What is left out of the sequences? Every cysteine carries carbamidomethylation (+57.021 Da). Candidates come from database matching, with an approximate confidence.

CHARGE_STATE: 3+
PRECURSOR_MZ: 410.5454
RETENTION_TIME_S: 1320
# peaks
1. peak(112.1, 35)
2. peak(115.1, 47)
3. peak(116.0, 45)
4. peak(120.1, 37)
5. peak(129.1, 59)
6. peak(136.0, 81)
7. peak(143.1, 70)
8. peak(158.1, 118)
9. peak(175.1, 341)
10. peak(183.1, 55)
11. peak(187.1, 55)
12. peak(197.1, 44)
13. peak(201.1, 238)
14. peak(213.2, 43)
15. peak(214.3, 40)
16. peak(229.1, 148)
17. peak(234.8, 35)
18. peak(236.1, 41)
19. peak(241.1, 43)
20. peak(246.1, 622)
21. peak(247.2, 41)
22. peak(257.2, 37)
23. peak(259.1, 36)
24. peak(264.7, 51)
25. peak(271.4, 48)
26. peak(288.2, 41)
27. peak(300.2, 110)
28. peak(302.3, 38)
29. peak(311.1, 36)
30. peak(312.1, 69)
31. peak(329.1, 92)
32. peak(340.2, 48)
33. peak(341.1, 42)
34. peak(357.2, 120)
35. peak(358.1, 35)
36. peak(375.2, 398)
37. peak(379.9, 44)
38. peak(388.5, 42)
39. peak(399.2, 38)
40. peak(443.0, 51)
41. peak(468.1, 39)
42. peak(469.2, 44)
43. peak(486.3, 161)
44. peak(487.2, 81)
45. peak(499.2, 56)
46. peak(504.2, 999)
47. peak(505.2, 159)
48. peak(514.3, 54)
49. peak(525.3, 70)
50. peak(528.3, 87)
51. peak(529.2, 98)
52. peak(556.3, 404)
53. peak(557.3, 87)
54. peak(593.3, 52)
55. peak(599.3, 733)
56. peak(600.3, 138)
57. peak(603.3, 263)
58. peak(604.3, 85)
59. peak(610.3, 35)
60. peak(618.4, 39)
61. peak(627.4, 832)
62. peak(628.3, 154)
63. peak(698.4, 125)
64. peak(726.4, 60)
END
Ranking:
  GRDLGGAVEEAR (prob. 0.99)
PTMs: none | Mass error: -1.3 ppm | Bonds covered: 8 of 11 | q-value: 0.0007 | Residues whose order the peaks leave open: G1-D3, L4-G5
Fragment annotation: 158.1 y_1-NH3; 175.1 y_1; 229.1 y_2-NH3; 246.1 y_2; 312.1 b_3-NH3; 329.1 b_3; 357.2 y_3-H2O or y_7-H2O++; 375.2 y_3; 486.3 y_4-H2O; 499.2 b_5; 504.2 y_4; 505.2 y_4 iso1; 528.3 b_11++; 556.3 b_6; 557.3 b_6 iso1; 603.3 y_5; 604.3 y_5 iso1; 627.4 b_7; 628.3 b_7 iso1; 726.4 b_8

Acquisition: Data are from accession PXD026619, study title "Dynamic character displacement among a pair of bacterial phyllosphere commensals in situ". Organisms in this study: Rhizobium sp. Leaf68 and Sphingomonas sp. Leaf257. Proteins were cut into peptides with trypsin. Acquisition: HCD on Orbitrap Fusion. MS2 resolution: low (0.5 m/z tolerance).